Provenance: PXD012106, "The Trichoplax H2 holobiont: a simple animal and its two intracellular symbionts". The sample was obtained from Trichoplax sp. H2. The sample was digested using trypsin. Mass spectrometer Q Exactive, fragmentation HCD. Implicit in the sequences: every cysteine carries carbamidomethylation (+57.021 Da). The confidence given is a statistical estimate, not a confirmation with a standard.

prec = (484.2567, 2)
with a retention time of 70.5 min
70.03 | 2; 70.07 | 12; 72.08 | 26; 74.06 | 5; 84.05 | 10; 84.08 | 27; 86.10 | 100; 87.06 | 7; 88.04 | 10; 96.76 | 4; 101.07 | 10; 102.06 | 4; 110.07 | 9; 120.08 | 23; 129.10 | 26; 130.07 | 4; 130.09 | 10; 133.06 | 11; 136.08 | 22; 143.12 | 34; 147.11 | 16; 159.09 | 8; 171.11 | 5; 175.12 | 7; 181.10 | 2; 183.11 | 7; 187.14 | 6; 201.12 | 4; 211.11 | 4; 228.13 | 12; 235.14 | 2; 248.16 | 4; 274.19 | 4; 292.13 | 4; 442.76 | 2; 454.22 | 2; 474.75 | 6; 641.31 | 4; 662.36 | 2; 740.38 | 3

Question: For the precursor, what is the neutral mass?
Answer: 966.499 Da, obtained as 2 × (m/z − 1.00728).

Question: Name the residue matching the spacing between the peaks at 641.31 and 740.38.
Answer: Gap: 99.07 | Match: valine (V) | Residue mass: 99.07

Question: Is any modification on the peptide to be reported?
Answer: No reportable modification.

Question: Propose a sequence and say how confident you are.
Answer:
  LNVYETTK (0.98)

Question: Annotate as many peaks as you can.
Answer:
m/z 72.08: imm(V)
m/z 74.06: imm(T)
m/z 84.05: imm(E-18)
m/z 84.08: imm(K-17)
m/z 86.10: imm(L/I)
m/z 87.06: imm(N)
m/z 102.06: imm(E)
m/z 129.10: y1-18
m/z 130.09: y1-17
m/z 136.08: imm(Y)
m/z 147.11: y1
m/z 211.11: b2-17
m/z 228.13: b2
m/z 248.16: y2
m/z 641.31: y5
m/z 740.38: y6